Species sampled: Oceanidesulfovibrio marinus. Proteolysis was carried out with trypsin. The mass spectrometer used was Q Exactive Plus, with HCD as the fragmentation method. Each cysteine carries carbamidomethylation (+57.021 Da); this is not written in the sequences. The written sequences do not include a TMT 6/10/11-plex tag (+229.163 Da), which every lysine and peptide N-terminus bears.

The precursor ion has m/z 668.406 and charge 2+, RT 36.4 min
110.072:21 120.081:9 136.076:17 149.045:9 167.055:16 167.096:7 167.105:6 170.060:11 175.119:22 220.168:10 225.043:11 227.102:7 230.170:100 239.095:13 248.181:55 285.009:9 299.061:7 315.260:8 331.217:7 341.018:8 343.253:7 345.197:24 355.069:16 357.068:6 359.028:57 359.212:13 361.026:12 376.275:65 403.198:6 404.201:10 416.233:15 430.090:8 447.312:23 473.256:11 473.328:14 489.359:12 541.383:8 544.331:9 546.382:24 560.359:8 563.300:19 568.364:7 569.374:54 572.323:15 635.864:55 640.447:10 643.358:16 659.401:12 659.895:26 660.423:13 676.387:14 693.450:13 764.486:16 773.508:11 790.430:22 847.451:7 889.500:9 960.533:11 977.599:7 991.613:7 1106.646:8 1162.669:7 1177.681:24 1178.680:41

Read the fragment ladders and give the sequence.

The precursor at m/z 668.406, charge 2+, has a neutral mass of 1334.797 Da.

y series, C-terminal residue first, counted from water plus a proton (19.018):
y1 376.275: +357.257 = K(+229.16)
y2 447.312: +71.037 = A
y3 546.382: +99.070 = V
y4 660.423: +114.041 = N
y5 773.508: +113.085 = L/I
y7 991.613: +218.105 = tentatively A + F, order unknown
Delta mass, final y ion to intact peptide (MH+): 344.19 = D with the terminal +229.16

b ions in order from the N-terminus, measured from a proton (1.007):
b1 345.197: +344.190 = D with the terminal +229.16
b2 416.233: +71.036 = A
b3 563.300: +147.067 = F
b4 676.387: +113.087 = L/I
b5 790.430: +114.043 = N
b6 889.500: +99.070 = V
b7 960.533: +71.033 = A
From the last b ion to the whole peptide (MH+, less water): 357.26 = K(+229.16)

The matched sequence, DAFINVAK, has a theoretical mass of 1334.796 Da. Caveat: nothing in these steps tells L from I.

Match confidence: 0.98
What each peak is:
| m/z | ion |
|---|---|
| 376.275 | y1 |
| 447.312 | y2 |
| 546.382 | y3 |
| 660.423 | y4 |
| 773.508 | y5 |
| 991.613 | y7 |
| 345.197 | b1 |
| 416.233 | b2 |
| 563.300 | b3 |
| 676.387 | b4 |
| 790.430 | b5 |
| 889.500 | b6 |
| 960.533 | b7 |
| 659.401 | prec-18^2 |
| 659.895 | prec-17^2 |
| 120.081 | immonium F |
| 230.170 | tag ion |